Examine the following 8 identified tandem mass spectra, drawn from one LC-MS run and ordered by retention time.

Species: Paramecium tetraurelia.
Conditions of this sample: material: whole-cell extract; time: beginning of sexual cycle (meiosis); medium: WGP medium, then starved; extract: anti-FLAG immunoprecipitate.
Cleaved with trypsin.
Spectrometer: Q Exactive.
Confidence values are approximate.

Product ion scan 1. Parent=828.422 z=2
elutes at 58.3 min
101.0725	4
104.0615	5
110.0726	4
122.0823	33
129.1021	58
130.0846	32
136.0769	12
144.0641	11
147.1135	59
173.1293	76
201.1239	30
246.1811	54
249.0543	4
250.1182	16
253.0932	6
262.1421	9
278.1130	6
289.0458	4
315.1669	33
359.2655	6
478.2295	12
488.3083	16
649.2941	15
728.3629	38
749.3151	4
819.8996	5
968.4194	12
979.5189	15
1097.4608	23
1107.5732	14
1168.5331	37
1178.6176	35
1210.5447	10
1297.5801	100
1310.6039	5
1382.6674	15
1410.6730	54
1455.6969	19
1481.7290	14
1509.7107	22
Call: TVNYAQGRYDEIVK
Estimated confidence: almost certain
Molecular formula: C73H114N20O24
Intensity explained: 83%
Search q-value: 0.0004
Measured neutral mass: 1654.829 Da
Assigned peaks:
129.1021: y1-H2O
130.0846: y1-NH3
136.0769: imm Y
147.1135: y1
173.1293: a2
201.1239: b2
246.1811: y2
250.1182: int NY-CO
278.1130: int NY
315.1669: b3
359.2655: y3
478.2295: b4
488.3083: y4
649.2941: b11++
728.3629: y12++
819.8996: parent-NH3++
979.5189: y8
1107.5732: y9
1168.5331: b10
1178.6176: y10
1297.5801: b11
1382.6674: a12
1410.6730: b12
1481.7290: a13
1509.7107: b13

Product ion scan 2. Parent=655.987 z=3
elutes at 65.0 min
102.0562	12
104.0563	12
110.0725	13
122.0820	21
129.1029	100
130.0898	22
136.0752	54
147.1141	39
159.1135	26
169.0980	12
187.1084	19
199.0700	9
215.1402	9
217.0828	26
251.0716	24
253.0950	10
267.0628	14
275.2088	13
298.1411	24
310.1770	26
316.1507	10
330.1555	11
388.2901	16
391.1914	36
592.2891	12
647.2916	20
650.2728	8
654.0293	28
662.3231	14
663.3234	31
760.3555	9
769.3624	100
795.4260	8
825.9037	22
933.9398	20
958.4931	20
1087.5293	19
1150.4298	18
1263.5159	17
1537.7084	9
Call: VSELPDTHEYYEDLKK
Estimated confidence: almost certain
Molecular formula: C88H132N20O31
Intensity explained: 67%
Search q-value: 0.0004
Species: Paramecium tetraurelia
Measured neutral mass: 1964.939 Da
Assigned peaks:
102.0562: imm E
110.0725: imm H
129.1029: y1-H2O
136.0752: imm Y
147.1141: y1
159.1135: a2
169.0980: b2-H2O
187.1084: b2
199.0700: int SE-H2O
217.0828: int SE
275.2088: y2
298.1411: b3-H2O
316.1507: b3
388.2901: y3
663.3234: y10++
760.3555: y12-H2O++
769.3624: y12++
795.4260: y6
825.9037: y13++
933.9398: y15++
958.4931: y7
1087.5293: y8
1537.7084: y12

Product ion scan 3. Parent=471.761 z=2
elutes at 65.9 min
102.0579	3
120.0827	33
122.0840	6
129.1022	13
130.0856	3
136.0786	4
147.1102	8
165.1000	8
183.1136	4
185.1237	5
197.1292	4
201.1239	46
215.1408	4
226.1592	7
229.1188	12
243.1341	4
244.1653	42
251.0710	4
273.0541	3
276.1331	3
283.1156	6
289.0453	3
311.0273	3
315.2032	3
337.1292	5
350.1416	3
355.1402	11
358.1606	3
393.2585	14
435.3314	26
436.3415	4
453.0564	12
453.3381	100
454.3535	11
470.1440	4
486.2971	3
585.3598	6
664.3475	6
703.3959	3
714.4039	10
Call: DLEVLEPK
Estimated confidence: almost certain
Molecular formula: C42H71N9O15
Intensity explained: 33%
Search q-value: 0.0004
Measured neutral mass: 941.507 Da
Assigned peaks:
129.1022: y1-H2O
130.0856: y1-NH3
147.1102: y1
201.1239: a2
229.1188: b2
244.1653: y2
358.1606: b3
486.2971: y4
585.3598: y5
714.4039: y6

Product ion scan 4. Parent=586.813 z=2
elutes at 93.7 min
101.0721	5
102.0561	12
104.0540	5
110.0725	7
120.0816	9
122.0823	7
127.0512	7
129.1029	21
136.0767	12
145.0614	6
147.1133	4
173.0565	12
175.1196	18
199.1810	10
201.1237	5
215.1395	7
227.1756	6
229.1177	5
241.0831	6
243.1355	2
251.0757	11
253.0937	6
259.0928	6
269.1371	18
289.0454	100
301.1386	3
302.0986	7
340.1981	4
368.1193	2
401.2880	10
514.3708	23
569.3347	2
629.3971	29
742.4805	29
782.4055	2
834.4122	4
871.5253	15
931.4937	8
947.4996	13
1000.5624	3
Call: GDEELDILIR
Estimated confidence: almost certain
Molecular formula: C50H85N13O19
Intensity explained: 36%
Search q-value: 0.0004
Measured neutral mass: 1171.611 Da
Assigned peaks:
102.0561: imm E
145.0614: a2
173.0565: b2
175.1196: y1
302.0986: b3
401.2880: y3
514.3708: y4
629.3971: y5
742.4805: y6
871.5253: y7
1000.5624: y8

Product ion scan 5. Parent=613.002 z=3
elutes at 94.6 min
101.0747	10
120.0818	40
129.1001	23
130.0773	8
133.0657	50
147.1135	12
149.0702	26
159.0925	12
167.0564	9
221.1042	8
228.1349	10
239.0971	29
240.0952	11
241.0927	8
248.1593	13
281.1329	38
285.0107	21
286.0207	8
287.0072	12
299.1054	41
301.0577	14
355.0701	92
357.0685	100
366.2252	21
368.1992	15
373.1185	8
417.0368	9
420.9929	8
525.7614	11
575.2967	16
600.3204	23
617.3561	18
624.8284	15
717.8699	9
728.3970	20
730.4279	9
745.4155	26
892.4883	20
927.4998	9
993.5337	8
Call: KFNLNLNTFQQQITK
Estimated confidence: almost certain
Molecular formula: C83H133N23O24
Intensity explained: 27%
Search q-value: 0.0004
Species: Paramecium tetraurelia
Measured neutral mass: 1835.984 Da
Assigned peaks:
120.0818: imm F
129.1001: y1-H2O
130.0773: b2-NH3++
147.1135: y1
248.1593: y2
600.3204: b5-NH3
617.3561: y5
728.3970: y6-NH3
730.4279: b6
745.4155: y6
892.4883: y7
927.4998: b8-H2O
993.5337: y8

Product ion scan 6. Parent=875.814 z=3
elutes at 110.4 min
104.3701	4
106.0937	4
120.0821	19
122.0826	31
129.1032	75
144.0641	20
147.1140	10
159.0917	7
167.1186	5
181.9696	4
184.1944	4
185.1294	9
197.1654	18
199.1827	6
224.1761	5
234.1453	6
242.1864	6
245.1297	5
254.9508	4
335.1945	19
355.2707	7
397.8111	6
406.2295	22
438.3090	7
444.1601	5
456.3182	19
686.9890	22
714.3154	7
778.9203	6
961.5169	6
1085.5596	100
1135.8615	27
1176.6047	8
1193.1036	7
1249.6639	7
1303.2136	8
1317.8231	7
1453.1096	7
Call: KLITPFAFQQFKDTQEALIATSK
Estimated confidence: highly likely
Molecular formula: C122H193N29O35
Intensity explained: 60%
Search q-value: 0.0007
Species: Paramecium tetraurelia
Measured neutral mass: 2624.420 Da
Assigned peaks:
120.0821: imm F
129.1032: y1-H2O
147.1140: y1
159.0917: y3-H2O++
185.1294: int AL
224.1761: b2-H2O
234.1453: y2
242.1864: b2
245.1297: int PF
335.1945: y3
355.2707: b3
406.2295: y4
438.3090: b4-H2O
456.3182: b4
1085.5596: y19++
1176.6047: y11

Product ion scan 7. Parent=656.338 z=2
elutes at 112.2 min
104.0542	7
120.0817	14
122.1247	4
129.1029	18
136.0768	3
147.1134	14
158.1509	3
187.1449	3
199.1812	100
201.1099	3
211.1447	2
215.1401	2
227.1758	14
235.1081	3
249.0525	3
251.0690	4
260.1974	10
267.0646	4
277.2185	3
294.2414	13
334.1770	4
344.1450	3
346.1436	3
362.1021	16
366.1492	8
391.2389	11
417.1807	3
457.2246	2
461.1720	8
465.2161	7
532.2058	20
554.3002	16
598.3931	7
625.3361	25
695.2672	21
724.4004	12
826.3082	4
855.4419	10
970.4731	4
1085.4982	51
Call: LIDDMVAYMIK
Estimated confidence: almost certain
Molecular formula: C59H98N12O17S2
Intensity explained: 76%
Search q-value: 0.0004
Measured neutral mass: 1310.661 Da
Assigned peaks:
104.0542: imm M
129.1029: y1-H2O
136.0768: imm Y
147.1134: y1
199.1812: a2
227.1758: b2
235.1081: int AY
260.1974: y2
334.1770: int VAY
344.1450: int IDD
346.1436: int DMV
362.1021: int DDM
366.1492: int AYM
391.2389: y3
417.1807: int DMVA
457.2246: b4
461.1720: int DDMV
465.2161: int MVAY
554.3002: y4
625.3361: y5
724.4004: y6
855.4419: y7
970.4731: y8
1085.4982: y9

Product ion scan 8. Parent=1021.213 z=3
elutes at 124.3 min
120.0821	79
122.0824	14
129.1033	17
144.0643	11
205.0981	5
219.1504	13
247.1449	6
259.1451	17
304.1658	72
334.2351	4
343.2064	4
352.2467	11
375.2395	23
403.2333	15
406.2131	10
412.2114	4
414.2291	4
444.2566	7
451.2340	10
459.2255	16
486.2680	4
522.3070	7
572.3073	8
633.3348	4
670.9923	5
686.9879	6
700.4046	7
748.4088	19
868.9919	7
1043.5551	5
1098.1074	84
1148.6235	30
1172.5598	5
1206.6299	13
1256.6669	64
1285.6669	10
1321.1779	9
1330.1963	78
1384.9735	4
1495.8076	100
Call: VGFVFTDTPVFDLKPIIEENKVETPAR
Estimated confidence: highly likely
Molecular formula: C142H221N33O42
Intensity explained: 85%
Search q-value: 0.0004
Species: Paramecium tetraurelia
Measured neutral mass: 3060.617 Da
Assigned peaks:
120.0821: imm F
129.1033: a2
205.0981: int GF
219.1504: int FV-CO
247.1449: int FV
304.1658: b3
343.2064: y3
375.2395: a4
403.2333: b4
444.2566: y4
451.2340: int GFVF
459.2255: int PVFD
572.3073: int PVFDL
633.3348: b6-H2O
700.4046: int PVFDLK
748.4088: y13++
868.9919: y15++
1043.5551: y9
1098.1074: y19++
1148.6235: y20++
1256.6669: y22++
1285.6669: y11
1321.1779: y23-H2O++
1330.1963: y23++
1495.8076: y13